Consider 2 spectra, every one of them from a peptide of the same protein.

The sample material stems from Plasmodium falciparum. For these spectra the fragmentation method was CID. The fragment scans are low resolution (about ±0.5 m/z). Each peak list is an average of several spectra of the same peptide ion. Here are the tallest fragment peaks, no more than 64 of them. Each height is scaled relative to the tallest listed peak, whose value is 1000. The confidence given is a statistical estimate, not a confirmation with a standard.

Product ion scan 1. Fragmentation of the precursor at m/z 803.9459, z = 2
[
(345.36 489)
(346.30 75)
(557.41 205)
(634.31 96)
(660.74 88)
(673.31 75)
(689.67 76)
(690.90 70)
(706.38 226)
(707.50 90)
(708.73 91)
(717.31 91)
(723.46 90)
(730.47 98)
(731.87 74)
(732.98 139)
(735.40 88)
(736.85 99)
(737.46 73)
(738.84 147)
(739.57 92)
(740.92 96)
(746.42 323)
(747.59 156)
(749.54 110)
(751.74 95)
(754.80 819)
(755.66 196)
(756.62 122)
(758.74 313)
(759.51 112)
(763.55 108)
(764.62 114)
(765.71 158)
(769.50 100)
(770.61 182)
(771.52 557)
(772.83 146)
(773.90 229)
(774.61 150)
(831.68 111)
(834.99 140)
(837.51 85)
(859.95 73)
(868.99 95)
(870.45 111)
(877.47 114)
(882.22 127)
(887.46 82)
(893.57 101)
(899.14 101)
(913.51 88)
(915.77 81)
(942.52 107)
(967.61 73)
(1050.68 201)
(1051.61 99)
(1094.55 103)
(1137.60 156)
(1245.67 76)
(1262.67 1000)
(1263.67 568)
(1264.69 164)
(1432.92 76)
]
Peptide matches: {"IILISHC(cam)GRPDGLR": "99%"}
Identified fragments:
m/z 345.36: y3
m/z 557.41: y5
m/z 634.31: y11²⁺
m/z 770.61: y7
m/z 837.51: b7
m/z 913.51: y8-NH3
m/z 1050.68: b9
m/z 1051.61: b9 13C
m/z 1137.60: y10-NH3
m/z 1245.67: b11-NH3
m/z 1262.67: b11
m/z 1263.67: b11 13C
m/z 1432.92: b13

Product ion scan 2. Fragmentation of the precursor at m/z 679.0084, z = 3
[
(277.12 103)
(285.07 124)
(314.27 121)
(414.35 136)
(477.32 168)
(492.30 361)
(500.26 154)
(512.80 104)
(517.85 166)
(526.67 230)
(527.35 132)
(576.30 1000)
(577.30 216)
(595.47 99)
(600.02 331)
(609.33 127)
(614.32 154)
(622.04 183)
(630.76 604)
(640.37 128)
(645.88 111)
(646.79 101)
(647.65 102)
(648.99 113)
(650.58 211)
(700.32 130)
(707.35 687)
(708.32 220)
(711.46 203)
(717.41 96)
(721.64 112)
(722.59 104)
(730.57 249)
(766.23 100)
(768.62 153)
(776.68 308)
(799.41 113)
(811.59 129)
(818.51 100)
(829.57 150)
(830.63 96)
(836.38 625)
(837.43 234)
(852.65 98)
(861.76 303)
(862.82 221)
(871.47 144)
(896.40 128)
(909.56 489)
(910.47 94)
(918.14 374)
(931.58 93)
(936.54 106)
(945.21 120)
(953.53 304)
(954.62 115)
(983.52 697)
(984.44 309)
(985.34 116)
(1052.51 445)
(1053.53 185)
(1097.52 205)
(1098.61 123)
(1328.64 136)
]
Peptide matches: {"TVIWNGPQGVFEMPNFAK": "99%"}
Identified fragments:
m/z 314.27: b3
m/z 477.32: b9²⁺
m/z 492.30: y8²⁺
m/z 500.26: b4
m/z 517.85: b10-H2O²⁺
m/z 576.30: y5
m/z 577.30: y5 13C
m/z 600.02: b11²⁺
m/z 614.32: b5
m/z 707.35: y6
m/z 708.32: y6 13C
m/z 711.46: y13²⁺
m/z 730.57: b13²⁺
m/z 768.62: y14²⁺
m/z 836.38: y7
m/z 837.43: y7 13C
m/z 861.76: y15²⁺
m/z 896.40: b8
m/z 909.56: b16²⁺
m/z 918.14: y16²⁺
m/z 945.21: b17²⁺
m/z 953.53: b9
m/z 954.62: b9 13C
m/z 983.52: y8
m/z 984.44: y8 13C
m/z 1052.51: b10
m/z 1053.53: b10 13C
m/z 1328.64: b12

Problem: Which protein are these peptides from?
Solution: Phosphoglycerate kinase (PGK, P27362).

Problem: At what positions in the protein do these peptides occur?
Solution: IILISHCGRPDGLR (58-71), TVIWNGPQGVFEMPNFAK (332-349).

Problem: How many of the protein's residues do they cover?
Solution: 32 of its 416 residues (8%).